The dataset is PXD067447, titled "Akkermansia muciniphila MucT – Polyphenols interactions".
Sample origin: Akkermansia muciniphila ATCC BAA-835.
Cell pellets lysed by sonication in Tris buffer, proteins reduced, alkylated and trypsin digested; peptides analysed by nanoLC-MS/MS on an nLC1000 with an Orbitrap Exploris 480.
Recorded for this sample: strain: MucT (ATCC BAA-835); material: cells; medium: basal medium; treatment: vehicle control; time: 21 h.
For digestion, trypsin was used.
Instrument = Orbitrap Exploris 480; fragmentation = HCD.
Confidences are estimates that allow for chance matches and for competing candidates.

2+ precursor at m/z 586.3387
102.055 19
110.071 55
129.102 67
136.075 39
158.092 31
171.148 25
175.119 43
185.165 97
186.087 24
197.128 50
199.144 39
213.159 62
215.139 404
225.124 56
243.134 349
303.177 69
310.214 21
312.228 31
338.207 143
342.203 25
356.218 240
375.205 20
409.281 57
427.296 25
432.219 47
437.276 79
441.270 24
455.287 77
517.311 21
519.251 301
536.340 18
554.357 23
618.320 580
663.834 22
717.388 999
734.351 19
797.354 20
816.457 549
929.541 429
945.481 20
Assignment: EILVVVSEGAR
Conf.: 99%
Mods: none; Elemental formula: C51H90N14O17; Matched intensity: 90%; Cleavages seen: 8 of 10; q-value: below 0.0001; Protein: ATP-dependent 6-phosphofructokinase (pfkA, B2UL30); Location: 229-239; Organism: Akkermansia muciniphila; Precursor neutral mass: 1170.663 Da
Matched peaks:
a1	102.06
y1-17	158.09
int(VV-28)	171.15
y1	175.12
int(LV-28)	185.17
int(VV)	199.14
int(LV)	213.16
a2	215.14
b2-18	225.12
b2	243.13
y3	303.18
int(LVV)	312.23
b3-18	338.21
b3	356.22
y4	432.22
b4-18	437.28
b4	455.29
y5	519.25
b5-18	536.34
b5	554.36
y6	618.32
y7	717.39
y8	816.46
y9	929.54